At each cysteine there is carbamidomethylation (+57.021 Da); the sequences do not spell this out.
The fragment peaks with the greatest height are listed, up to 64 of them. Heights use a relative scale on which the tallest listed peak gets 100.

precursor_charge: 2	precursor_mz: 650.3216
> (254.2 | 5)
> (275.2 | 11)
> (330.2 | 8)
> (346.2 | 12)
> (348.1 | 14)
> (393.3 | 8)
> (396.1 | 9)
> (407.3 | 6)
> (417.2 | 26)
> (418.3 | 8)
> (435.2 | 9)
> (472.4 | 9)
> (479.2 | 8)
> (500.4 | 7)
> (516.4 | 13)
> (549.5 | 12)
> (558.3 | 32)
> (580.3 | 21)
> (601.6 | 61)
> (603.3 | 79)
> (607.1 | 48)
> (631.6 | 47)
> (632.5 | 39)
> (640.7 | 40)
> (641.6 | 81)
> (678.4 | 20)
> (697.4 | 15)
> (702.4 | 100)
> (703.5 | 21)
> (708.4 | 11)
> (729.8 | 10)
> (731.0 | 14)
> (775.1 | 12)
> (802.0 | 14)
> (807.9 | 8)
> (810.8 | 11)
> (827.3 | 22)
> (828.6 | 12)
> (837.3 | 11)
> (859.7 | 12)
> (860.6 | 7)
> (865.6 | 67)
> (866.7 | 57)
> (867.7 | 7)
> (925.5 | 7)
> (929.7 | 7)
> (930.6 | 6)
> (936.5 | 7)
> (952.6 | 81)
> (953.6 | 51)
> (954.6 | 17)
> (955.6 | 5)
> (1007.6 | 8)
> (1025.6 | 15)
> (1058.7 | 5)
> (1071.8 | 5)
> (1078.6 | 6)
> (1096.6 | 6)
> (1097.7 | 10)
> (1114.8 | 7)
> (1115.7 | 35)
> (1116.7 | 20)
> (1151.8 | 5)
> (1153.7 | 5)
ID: SPYSYVWAAAGK
Confidence in the match: 0.99
Modified residues: none
Theoretical neutral mass: 1298.6295 Da
Precursor error: -0.7 ppm
Intensity explained: 59%
Bonds covered: 10 of 11
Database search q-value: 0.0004
Measured neutral mass: 1298.629 Da
Residues the ladder does not order: W7-A8
Interpreted peaks:
mz,ion
275.2,y(3)
346.2,y(4)
603.3,y(6)
702.4,y(7)
865.6,y(8)
952.6,y(9)
1115.7,y(10)
558.3,y(10)^2
607.1,y(11)^2
348.1,b(3)
435.2,b(4)
697.4,b(6)
1025.6,b(9)
1096.6,b(10)
1153.7,b(11)
1097.7,y(10)-18
330.2,b(3)-18
580.3,b(5)-18
936.5,b(8)-18
1007.6,b(9)-18
1078.6,b(10)-18
407.3,a(4)
417.2,y(5) or b(4)-18
641.6,precursor-18^2
703.5,y(7) 13C
953.6,y(9) 13C
1116.7,y(10) 13C

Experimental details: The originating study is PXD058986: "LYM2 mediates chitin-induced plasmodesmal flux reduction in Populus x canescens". Sample from Populus tremula x Populus alba. Experimental condition: strain: INRA 717-1B4; material: leaf; extract: chitin bead affinity pull-down, SDS-PAGE gel slice in-gel tryptic digest. The sample was digested using trypsin. Mass spectrometer used: LTQ Orbitrap Velos. The fragment scans are low resolution (about ±0.5 m/z).